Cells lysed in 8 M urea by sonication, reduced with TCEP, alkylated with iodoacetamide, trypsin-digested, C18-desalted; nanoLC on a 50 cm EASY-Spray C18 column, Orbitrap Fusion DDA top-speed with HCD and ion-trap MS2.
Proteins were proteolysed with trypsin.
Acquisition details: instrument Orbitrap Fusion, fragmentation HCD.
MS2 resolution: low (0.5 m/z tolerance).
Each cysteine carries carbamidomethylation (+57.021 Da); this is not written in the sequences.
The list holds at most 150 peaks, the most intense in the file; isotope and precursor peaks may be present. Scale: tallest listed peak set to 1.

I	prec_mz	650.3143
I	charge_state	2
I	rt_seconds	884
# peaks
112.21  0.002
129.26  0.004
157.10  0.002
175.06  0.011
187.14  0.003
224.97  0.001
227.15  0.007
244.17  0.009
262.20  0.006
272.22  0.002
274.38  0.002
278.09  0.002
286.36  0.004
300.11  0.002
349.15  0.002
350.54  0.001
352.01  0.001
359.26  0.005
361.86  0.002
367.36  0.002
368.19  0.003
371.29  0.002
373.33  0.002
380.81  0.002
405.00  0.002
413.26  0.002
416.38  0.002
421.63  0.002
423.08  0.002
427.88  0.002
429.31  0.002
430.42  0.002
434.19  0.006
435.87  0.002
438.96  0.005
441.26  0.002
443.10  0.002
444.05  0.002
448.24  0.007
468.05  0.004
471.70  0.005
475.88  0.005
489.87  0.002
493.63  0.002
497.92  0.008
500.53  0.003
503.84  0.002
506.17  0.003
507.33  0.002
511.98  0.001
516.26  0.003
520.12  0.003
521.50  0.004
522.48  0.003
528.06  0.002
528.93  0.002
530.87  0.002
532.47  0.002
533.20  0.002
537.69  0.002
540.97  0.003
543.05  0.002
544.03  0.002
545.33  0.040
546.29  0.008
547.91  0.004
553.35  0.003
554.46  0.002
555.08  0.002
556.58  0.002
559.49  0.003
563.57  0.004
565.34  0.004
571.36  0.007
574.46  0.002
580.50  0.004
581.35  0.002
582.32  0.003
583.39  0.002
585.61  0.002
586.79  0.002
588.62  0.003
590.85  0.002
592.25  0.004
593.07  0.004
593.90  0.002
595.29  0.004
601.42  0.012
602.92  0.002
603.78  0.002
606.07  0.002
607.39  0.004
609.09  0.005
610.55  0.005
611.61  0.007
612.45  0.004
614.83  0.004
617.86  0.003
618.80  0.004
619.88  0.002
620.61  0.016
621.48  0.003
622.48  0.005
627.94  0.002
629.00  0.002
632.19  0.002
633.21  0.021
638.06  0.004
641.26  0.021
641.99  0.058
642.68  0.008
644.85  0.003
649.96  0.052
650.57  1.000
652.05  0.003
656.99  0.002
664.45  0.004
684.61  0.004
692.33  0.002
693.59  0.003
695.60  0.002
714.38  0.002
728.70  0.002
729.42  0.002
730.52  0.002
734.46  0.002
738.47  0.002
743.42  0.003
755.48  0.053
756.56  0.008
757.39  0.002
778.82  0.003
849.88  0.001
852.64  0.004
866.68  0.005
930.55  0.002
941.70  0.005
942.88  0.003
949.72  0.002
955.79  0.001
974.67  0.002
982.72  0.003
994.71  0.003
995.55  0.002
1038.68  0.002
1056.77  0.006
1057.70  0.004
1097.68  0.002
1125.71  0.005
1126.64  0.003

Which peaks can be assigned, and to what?
175.06: y1 +R, 434.19: y3 +QM, 571.36: y4 +H, 755.48: y6 +AL, 941.70: y8 +AD, 1056.77: y9 +D, 244.17: b2 +SR, 359.26: b3 +D, 545.33: b5 +AD, 729.42: b7 +AL, 497.92: b9^2+ +HQ, 1125.71: b10 +M, 553.35: y4-H2O, 738.47: y6-NH3, 227.15: b2-NH3, 413.26: b4-NH3, 641.26: prec-H2O^2+, 546.29: b5 isotope, 756.56: y6 isotope, 942.88: y8 isotope, 1057.70: y9 isotope, 1126.64: b10 isotope

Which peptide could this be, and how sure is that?
SRDADALHQMR
Confidence in the match: 99%
Could also be: none in contention

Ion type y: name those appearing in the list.
y1, y3, y4, y6, y8 and y9.

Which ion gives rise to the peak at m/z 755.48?
The signal at m/z 755.48 is annotated y6: the last 6 residues (ALHQMR), charge 1+.

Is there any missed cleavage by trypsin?
After R2; 1 in total.